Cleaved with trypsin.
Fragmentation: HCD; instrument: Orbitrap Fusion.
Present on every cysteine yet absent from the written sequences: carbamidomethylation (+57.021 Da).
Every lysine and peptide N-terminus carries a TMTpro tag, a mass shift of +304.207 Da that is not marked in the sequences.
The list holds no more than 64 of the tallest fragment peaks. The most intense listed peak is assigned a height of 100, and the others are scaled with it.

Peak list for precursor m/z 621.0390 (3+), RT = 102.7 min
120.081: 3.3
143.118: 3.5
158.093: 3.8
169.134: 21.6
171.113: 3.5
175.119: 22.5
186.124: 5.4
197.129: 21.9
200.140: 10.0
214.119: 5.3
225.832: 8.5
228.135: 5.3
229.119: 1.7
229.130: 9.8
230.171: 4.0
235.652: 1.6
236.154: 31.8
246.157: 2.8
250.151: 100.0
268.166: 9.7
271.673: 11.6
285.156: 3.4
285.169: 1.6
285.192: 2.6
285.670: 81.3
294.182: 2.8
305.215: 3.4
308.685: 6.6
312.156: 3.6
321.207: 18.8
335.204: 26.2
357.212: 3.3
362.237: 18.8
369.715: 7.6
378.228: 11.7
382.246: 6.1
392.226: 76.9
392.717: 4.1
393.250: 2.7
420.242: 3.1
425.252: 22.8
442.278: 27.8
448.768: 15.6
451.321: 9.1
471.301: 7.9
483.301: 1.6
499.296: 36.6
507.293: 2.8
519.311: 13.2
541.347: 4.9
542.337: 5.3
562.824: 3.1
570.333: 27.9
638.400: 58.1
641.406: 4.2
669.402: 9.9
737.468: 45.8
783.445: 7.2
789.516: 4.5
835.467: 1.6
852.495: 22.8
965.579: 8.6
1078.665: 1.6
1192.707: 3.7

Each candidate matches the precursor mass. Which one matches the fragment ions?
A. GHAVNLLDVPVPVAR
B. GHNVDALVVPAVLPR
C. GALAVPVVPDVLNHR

Option: A; peptide: GHAVNLLDVPVPVAR. b and y ions that find a matching peak: 21 for A, 4 for B and 2 for C.

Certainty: firm, 99%
Explained peaks: 143.118 int(AV-CO), 158.093 y1-NH3, 169.134 int(VP-CO), 171.113 int(AV), 175.119 y1, 186.124 int(VN-CO), 197.129 int(VP), 200.140 int(NL-CO), 214.119 int(VN), 228.135 int(NL), 229.119 int(LD), 229.130 y2-NH3, 246.157 y2, 250.151 b2 2+, 268.166 int(PVA), 285.156 int(AVN), 285.670 b3 2+, 294.182 int(PVP), 305.215 tag ion, 312.156 int(DVP), 335.204 b4 2+, 362.237 b1, 392.226 b5 2+, 393.250 int(VPVP), 425.252 y4-NH3, 442.278 y4, 448.768 b6 2+, 471.301 a2, 499.296 b2, 541.347 y5, 542.337 a3, 562.824 b8 2+, 570.333 b3, 638.400 y6, 641.406 a4, 669.402 b4, 737.468 y7, 783.445 b5, 835.467 y8-NH3, 852.495 y8, 965.579 y9, 1078.665 y10, 1192.707 y11